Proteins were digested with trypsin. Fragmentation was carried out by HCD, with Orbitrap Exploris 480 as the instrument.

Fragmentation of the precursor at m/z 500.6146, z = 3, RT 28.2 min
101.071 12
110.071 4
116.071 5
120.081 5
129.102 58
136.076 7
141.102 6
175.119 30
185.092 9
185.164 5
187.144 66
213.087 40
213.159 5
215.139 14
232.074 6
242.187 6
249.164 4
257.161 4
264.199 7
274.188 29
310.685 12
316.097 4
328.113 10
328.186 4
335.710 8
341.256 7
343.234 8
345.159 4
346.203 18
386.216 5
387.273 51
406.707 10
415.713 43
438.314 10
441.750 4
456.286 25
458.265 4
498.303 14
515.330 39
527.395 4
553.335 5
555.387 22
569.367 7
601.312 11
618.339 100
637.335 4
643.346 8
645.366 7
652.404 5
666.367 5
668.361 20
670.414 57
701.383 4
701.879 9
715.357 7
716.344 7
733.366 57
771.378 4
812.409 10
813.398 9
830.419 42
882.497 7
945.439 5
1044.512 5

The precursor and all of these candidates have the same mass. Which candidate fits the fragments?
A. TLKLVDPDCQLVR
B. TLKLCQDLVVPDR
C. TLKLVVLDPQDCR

Candidate A.

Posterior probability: 99%
Peak labels:
m/z 175.119: y1
m/z 274.188: y2
m/z 387.273: y3
m/z 515.330: y4
m/z 618.339: y5
m/z 733.366: y6
m/z 830.419: y7
m/z 415.713: y7^2
m/z 945.439: y8
m/z 1044.512: y9
m/z 643.346: y11^2
m/z 215.139: b2
m/z 343.234: b3
m/z 555.387: b5
m/z 670.414: b6
m/z 335.710: b6^2
m/z 882.497: b8
m/z 441.750: b8^2
m/z 257.161: y2-17
m/z 498.303: y4-17
m/z 601.312: y5-17
m/z 715.357: y6-18
m/z 716.344: y6-17
m/z 812.409: y7-18
m/z 813.398: y7-17
m/z 406.707: y7-18^2
m/z 652.404: b6-18
m/z 187.144: a2
m/z 527.395: a5
m/z 185.092: int DP-28
m/z 185.164: int LV-28
m/z 213.087: int DP
m/z 213.159: int LV
m/z 232.074: int CQ
m/z 242.187: int LK
m/z 316.097: int PDC
m/z 328.113: int DPD
m/z 328.186: int LVD
m/z 341.256: int KLV
m/z 345.159: int CQL
m/z 101.071: imm(Q)